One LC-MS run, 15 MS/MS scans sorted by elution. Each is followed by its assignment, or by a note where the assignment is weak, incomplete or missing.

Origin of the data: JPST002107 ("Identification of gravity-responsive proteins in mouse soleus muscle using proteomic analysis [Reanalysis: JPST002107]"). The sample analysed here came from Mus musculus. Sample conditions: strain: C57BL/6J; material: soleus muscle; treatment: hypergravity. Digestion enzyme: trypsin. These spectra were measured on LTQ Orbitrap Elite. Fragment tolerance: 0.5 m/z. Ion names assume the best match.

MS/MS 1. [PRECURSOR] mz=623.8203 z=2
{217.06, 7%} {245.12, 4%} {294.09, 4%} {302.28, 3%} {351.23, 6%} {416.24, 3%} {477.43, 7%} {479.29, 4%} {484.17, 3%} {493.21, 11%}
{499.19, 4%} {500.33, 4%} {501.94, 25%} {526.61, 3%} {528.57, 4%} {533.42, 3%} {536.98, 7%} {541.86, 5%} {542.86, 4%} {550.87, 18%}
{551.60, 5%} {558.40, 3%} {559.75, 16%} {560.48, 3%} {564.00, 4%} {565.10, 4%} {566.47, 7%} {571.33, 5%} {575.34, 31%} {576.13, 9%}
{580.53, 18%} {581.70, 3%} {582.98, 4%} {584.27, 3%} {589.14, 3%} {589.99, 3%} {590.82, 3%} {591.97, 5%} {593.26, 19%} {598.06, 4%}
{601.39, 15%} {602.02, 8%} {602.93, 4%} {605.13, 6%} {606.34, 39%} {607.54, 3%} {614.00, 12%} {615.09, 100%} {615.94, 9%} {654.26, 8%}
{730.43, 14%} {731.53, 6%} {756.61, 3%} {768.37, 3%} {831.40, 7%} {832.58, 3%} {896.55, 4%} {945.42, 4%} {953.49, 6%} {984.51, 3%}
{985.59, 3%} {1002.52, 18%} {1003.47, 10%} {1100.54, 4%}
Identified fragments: 294.09 y2, 479.29 y3, 593.26 y4, 730.43 y5, 831.40 y6, 945.42 y7, 1002.52 y8, 501.94 y8++, 245.12 b2, 654.26 b6, 768.37 b7, 953.49 b8, 1100.54 b9, 550.87 b9++, 984.51 y8-H2O, 499.19 b5-H2O, 217.06 a2, 575.34 y4-H2O or y9++, 615.09 prec-H2O++, 731.53 y5 isotope, 832.58 y6 isotope, 1003.47 y8 isotope
Peptide candidates:
1) PFGNTHNK[+57.0215]FK, 0.90
Modifications: carbamidomethylation on K8; Formula: C57H83N17O15; Error: +0.5 ppm; Bonds covered: 8 of 9; From protein: Creatine kinase M-type (Ckm, P07310)

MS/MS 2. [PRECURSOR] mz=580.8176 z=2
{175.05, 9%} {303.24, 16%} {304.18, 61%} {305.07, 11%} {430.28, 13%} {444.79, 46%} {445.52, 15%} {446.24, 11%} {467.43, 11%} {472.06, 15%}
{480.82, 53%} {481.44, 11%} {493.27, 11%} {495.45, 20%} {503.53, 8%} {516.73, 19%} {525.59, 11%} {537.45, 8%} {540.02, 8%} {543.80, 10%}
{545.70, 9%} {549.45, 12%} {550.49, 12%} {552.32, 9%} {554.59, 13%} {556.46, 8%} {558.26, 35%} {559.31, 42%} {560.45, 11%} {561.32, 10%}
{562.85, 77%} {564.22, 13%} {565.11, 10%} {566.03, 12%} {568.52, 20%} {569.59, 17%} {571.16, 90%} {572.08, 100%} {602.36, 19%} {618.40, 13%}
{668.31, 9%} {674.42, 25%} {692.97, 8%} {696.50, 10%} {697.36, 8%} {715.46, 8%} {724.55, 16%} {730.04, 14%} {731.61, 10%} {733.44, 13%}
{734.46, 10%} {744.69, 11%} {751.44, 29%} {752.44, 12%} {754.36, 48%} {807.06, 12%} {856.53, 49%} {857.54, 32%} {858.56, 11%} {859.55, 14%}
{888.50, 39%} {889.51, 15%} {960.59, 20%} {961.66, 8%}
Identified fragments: 446.24 y5, 559.31 y6, 674.42 y7, 859.55 y8, 430.28 y8++, 960.59 y9, 480.82 y9++, 537.45 y10++, 602.36 b5, 715.46 b6, 754.36 b7-H2O, 572.08 prec-H2O++, 560.45 y6 isotope, 961.66 y9 isotope
Peptide candidates:
1) SLTK[+57.0215]DLGGNAK, 0.65
2) SLTKD[+57.0215]LGGNAK, 0.05

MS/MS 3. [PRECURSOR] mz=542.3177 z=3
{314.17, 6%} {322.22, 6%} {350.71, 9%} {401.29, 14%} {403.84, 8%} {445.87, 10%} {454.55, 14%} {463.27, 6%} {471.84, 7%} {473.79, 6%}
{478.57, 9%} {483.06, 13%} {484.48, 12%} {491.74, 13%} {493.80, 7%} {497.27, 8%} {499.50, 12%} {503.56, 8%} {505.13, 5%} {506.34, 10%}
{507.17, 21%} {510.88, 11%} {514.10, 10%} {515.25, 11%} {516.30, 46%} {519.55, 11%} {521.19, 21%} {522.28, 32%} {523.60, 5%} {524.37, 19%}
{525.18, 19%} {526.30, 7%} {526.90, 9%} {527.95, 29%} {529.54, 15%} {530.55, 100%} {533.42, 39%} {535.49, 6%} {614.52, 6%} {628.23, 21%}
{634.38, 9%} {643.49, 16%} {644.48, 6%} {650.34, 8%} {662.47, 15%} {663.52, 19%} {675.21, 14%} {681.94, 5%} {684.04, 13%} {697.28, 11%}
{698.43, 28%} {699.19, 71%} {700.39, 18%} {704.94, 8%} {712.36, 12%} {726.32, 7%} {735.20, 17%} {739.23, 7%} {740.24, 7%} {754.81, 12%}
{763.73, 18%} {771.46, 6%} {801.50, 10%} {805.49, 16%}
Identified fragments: 643.49 y5, 322.22 y5++, 801.50 y7, 401.29 y7++, 506.34 y9++, 735.20 y13++, 763.73 y14++, 515.25 b5, 614.52 b6, 463.27 b9++, 491.74 b10++, 497.27 b5-H2O or y9-H2O++, 644.48 y5 isotope
Peptide candidates:
1) VGTTRVPLTGPVK[+43.0058]EK, 0.65

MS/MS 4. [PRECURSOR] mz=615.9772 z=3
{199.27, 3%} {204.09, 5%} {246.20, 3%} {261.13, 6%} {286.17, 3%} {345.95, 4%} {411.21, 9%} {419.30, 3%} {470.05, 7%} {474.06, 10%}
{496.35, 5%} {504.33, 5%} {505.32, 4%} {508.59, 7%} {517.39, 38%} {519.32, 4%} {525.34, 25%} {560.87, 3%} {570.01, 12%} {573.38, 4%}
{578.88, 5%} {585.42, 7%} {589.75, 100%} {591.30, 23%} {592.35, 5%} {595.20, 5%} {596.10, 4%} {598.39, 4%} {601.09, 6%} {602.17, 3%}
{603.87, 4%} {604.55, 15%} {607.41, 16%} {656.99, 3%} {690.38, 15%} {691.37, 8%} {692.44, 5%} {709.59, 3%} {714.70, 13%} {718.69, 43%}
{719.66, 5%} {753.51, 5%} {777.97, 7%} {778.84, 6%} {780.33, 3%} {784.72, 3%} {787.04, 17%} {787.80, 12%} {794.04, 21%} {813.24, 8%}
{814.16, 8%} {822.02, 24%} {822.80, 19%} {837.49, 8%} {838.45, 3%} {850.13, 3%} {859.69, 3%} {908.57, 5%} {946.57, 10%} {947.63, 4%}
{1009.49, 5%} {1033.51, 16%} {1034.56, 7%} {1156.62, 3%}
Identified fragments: 204.09 y2, 504.33 y4, 591.30 y5, 690.38 y6, 837.49 y7, 470.05 y8++, 718.69 y13++, 787.04 y14++, 411.21 b3, 908.57 b8, 1009.49 b9, 1156.62 b10, 578.88 b10++, 822.02 b14++, 573.38 y5-H2O, 604.55 y11-H2O++, 570.01 b10-H2O++, 246.20 a2, 525.34 y14+++ or y9-H2O++, 592.35 y5 isotope, 691.37 y6 isotope, 838.45 y7 isotope
Peptide candidates:
1) C[+57.0215]LHPLASETFVSK[+57.0215]DGK, 0.40
2) C[+57.0215]LHPLASETFVSKD[+57.0215]GK, 0.30

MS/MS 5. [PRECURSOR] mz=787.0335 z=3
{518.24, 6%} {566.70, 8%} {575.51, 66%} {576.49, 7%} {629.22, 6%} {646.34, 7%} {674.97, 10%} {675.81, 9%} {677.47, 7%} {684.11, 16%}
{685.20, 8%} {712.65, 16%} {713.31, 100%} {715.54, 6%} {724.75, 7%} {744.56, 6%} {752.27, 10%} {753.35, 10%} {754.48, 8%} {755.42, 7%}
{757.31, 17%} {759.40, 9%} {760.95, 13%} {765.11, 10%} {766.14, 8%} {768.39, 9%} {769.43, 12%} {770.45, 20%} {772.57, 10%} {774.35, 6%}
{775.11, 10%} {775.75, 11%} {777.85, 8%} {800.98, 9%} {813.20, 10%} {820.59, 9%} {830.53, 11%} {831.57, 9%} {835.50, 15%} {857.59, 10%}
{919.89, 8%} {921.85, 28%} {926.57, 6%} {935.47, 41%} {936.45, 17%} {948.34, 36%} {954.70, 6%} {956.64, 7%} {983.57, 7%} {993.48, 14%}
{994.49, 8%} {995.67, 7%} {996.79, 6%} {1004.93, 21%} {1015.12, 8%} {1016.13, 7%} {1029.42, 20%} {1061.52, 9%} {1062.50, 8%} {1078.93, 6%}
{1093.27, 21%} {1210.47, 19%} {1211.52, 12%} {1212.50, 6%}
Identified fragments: 646.34 y5, 759.40 y6, 830.53 y7, 993.48 y8, 575.51 y9++, 713.31 y11++, 770.45 y12++, 820.59 b6, 935.47 b7, 1210.47 b9, 684.11 b10++, 800.98 b12++, 857.59 b13++, 921.85 b14++, 1029.42 b16++, 1093.27 b17++, 674.97 b10-H2O++, 936.45 b7 isotope, 994.49 y8 isotope, 1211.52 b9 isotope
Peptide candidates:
1) [+57.0215]-YNISREDC[+57.0215]DRYALQSQQR, 0.60
2) YNISRE[+57.0215]DC[+57.0215]DRYALQSQQR, 0.10

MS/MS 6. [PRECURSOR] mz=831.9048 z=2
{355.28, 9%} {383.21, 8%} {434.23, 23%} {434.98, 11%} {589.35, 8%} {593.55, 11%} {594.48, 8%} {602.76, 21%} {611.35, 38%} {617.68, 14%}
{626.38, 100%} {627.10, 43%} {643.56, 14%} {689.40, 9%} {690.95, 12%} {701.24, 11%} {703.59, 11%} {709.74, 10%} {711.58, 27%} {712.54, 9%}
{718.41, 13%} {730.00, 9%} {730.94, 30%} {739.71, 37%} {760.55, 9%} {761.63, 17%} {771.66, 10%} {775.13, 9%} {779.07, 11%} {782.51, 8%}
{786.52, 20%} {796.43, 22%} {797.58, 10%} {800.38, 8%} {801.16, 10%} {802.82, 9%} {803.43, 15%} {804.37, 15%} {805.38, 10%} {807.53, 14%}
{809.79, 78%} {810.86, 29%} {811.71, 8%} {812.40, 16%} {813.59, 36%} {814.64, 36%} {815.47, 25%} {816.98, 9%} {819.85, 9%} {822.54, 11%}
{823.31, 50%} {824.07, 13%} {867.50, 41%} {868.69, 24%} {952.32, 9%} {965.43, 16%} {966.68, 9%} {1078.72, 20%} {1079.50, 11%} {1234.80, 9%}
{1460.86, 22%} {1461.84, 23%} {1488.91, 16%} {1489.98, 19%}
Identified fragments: 711.58 y5, 867.50 y6, 626.38 y10++, 690.95 y11++, 739.71 y12++, 775.13 y13++, 796.43 b8, 1488.91 b13, 1078.72 y8-NH3, 1234.80 y10-NH3, 1460.86 y12-NH3 or a13, 823.31 prec-H2O++, 712.54 y5 isotope, 797.58 b8 isotope, 868.69 y6 isotope, 1489.98 b13 isotope
Peptide candidates:
1) [+57.0215]-GAPEGVIDRC[+57.0215]NYVR, 0.35

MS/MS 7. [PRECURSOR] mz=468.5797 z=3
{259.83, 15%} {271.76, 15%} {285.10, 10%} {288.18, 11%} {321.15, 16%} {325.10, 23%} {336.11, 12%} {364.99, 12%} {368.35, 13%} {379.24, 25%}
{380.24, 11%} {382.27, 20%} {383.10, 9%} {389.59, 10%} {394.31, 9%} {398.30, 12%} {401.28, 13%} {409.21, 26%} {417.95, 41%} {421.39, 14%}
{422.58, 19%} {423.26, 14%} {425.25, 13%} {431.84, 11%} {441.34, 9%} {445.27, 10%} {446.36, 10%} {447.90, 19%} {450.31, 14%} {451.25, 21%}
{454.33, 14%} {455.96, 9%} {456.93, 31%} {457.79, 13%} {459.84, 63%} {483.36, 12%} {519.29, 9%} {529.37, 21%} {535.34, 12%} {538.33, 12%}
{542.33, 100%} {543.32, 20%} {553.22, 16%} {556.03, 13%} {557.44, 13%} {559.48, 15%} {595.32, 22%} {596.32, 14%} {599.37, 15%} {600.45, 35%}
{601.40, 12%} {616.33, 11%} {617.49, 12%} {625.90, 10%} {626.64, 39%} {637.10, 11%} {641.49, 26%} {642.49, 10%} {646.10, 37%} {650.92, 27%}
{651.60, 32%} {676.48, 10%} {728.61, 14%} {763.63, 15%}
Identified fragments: 379.24 y3, 542.33 y4, 641.49 y5, 364.99 y6++, 595.32 y9++, 646.10 y10++, 529.37 b4, 676.48 b5, 382.27 b6++, 431.84 b7++, 543.32 y4 isotope, 642.49 y5 isotope
Peptide candidates:
1) LTKE[+57.0215]FSVYMTK, 0.40
2) LTK[+57.0215]EFSVYMTK, 0.30

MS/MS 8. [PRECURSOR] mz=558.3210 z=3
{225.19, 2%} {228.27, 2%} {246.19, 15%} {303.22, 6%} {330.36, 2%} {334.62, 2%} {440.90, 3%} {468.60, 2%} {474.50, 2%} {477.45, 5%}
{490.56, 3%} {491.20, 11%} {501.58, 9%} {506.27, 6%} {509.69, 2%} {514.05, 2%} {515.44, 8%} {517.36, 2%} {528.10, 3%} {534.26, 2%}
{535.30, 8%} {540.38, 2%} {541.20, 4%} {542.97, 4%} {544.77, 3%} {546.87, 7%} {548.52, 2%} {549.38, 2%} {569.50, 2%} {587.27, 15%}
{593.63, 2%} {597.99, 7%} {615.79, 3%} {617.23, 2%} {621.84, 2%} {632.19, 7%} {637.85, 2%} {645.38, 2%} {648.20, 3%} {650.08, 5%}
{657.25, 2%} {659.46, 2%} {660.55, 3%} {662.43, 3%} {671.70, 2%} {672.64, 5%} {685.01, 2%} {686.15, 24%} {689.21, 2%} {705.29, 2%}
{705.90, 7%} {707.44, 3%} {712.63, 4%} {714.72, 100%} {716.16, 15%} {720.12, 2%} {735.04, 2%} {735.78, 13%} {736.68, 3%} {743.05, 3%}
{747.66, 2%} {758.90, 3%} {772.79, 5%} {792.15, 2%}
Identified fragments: 716.16 y6, 714.72 y12++, 246.19 b3, 587.27 y5 or b6
Peptide candidates:
1) TSGN[+0.9840]LIITREIDVIK, 0.45
2) TSGNLIITR[+0.9840]EIDVIK, 0.10

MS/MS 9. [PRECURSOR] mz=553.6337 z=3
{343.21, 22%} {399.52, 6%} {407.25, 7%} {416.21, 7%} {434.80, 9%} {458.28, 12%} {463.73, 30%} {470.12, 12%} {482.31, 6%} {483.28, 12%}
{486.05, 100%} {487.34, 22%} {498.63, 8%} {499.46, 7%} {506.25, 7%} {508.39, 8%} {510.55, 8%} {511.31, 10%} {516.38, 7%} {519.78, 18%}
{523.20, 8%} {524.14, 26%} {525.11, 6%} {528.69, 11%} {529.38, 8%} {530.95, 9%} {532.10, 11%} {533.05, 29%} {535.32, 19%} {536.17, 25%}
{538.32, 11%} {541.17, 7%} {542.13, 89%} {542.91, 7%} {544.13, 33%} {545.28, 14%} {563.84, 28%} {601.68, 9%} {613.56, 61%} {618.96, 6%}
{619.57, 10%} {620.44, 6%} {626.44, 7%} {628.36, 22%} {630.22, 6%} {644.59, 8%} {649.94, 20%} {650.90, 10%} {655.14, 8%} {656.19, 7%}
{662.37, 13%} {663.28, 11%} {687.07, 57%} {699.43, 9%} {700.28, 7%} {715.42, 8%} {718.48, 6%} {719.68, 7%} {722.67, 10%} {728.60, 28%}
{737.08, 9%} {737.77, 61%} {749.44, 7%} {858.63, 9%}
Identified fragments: nothing assigned
Peptide candidates: no reliable match

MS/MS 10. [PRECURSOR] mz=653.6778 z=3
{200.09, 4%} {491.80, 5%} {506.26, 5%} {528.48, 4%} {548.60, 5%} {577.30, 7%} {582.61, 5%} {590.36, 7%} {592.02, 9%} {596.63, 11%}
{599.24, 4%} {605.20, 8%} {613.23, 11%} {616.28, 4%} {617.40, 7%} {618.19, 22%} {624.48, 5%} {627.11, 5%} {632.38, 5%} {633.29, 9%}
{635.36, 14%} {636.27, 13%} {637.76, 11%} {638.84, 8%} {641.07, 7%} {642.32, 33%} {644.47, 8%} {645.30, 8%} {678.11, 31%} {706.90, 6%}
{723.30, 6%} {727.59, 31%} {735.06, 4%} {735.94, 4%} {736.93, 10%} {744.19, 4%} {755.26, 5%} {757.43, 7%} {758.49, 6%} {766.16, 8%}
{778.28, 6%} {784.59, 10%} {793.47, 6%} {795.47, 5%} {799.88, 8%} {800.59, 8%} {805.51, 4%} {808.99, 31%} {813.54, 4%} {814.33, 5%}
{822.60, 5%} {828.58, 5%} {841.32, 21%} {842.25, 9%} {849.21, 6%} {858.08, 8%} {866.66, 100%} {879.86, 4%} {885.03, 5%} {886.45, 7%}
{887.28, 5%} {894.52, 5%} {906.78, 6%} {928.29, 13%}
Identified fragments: 645.30 y5, 491.80 y8++, 592.02 y10++, 642.32 y11++, 678.11 y12++, 727.59 y13++, 808.99 y14++, 866.66 y15++, 506.26 b4, 605.20 b5, 613.23 b11-H2O++, 200.09 a2
Peptide candidates:
1) NLDYVATSIHEAVTK[+57.0215]IQ, 0.55
2) NLDYVATSIHE[+57.0215]AVTKIQ, 0.10
3) NLDYVATSIH[+57.0215]EAVTKIQ, 0.05

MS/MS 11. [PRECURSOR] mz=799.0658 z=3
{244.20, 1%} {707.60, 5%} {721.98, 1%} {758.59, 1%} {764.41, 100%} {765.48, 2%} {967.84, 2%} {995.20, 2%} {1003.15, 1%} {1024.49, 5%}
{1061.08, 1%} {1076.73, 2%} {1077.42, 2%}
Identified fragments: nothing assigned
Peptide candidates: no peptide assigned

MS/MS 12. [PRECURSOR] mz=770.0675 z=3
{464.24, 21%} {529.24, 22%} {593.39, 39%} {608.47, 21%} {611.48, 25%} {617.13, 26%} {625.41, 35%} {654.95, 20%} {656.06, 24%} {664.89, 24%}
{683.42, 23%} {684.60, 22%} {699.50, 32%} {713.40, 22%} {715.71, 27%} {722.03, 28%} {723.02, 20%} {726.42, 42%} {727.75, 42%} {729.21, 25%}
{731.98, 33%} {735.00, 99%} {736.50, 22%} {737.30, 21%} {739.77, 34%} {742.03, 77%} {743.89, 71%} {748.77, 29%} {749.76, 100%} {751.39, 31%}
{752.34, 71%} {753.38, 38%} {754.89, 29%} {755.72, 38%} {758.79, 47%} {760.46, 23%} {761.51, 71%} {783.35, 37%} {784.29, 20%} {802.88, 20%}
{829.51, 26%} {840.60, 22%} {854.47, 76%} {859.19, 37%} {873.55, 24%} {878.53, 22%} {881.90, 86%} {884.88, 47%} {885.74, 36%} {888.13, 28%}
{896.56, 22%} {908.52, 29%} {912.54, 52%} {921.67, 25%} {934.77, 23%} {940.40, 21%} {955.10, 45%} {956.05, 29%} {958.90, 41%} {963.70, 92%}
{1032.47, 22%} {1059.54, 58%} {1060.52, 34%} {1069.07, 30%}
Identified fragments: 464.24 y4, 593.39 y5, 783.35 y6, 912.54 y7, 1059.54 y8, 608.47 y10++, 735.00 y13++, 884.88 y15++, 934.77 y16++, 726.42 b6, 840.60 b7, 625.41 b12++, 784.29 y6 isotope, 1060.52 y8 isotope
Peptide candidates:
1) AKQIVWNGPVGVFEW[+3.9949]EAFAR, 0.90
Modifications: oxidation to kynurenine on W15; Formula: C109H158N28O28; Error: +0.3 ppm; Bonds covered: 10 of 19; From protein: Phosphoglycerate kinase 1 (Pgk1, P09411)

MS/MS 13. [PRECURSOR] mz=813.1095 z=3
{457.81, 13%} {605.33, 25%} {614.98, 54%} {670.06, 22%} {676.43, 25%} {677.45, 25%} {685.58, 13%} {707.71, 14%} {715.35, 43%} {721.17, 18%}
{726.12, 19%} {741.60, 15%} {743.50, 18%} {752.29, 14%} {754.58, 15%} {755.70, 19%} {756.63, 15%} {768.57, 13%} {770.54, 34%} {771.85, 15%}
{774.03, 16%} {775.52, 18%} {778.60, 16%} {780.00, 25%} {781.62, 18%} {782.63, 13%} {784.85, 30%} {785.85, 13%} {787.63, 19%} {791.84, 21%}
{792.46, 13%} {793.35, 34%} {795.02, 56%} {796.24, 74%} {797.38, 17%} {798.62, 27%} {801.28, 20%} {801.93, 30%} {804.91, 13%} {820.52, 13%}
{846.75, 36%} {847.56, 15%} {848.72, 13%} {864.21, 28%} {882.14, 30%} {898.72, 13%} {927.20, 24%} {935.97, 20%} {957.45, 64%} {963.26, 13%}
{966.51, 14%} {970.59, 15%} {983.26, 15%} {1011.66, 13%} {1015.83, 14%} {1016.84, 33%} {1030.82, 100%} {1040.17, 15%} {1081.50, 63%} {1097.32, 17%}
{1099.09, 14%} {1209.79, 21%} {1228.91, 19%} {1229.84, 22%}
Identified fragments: nothing assigned
Peptide candidates: unassigned

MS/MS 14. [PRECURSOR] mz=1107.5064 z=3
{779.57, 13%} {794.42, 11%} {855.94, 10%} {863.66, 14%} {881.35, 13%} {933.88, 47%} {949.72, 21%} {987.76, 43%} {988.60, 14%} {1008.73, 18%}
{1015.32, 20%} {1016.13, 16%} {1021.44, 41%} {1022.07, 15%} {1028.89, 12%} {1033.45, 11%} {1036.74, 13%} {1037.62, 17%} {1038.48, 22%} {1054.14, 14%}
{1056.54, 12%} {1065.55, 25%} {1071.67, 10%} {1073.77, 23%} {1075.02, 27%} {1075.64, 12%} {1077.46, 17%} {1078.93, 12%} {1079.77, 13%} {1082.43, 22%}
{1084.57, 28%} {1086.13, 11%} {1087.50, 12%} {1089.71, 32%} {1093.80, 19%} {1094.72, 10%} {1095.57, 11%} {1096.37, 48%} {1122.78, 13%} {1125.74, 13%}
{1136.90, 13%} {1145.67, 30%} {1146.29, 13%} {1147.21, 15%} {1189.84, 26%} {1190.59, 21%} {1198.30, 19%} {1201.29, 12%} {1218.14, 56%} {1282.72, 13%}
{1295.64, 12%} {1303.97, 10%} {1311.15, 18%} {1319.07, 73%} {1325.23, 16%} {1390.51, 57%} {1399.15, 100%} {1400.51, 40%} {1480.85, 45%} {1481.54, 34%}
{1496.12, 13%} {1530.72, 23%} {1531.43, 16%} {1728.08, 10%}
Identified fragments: 779.57 y7, 794.42 y15++, 987.76 y19++, 1038.48 y20++, 1095.57 y21++, 1146.29 y22++, 1189.84 y23++, 1218.14 y24++, 1319.07 y26++, 1399.15 y27++, 1530.72 y29++
Peptide candidates:
1) METYC[+57.0215]NSGSTDTSSVIN[+0.9840]AVTHALTAATPYTR, 0.30

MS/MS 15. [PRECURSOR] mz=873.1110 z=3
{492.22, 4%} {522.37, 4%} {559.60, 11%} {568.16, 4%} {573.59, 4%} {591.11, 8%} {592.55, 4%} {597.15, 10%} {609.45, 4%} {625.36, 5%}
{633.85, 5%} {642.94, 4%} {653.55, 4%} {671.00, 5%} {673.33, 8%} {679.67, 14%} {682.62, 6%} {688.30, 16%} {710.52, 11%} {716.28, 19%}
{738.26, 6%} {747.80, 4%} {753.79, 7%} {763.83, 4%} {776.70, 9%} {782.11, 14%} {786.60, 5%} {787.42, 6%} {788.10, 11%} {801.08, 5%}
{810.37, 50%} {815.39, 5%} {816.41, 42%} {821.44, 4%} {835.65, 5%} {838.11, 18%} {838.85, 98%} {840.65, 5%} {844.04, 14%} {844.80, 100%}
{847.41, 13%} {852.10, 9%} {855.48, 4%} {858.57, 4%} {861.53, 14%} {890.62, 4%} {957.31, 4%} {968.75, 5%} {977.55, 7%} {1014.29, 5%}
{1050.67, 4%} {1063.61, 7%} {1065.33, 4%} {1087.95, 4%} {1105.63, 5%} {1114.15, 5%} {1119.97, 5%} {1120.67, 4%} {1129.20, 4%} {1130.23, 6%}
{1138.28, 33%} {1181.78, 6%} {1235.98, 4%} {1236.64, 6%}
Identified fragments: 492.22 y4, 890.62 y8, 977.55 y9, 1105.63 y11, 1138.28 y22++
Peptide candidates:
1) DGGIPADPNNIFLSTGASDAIVTMLK, 0.35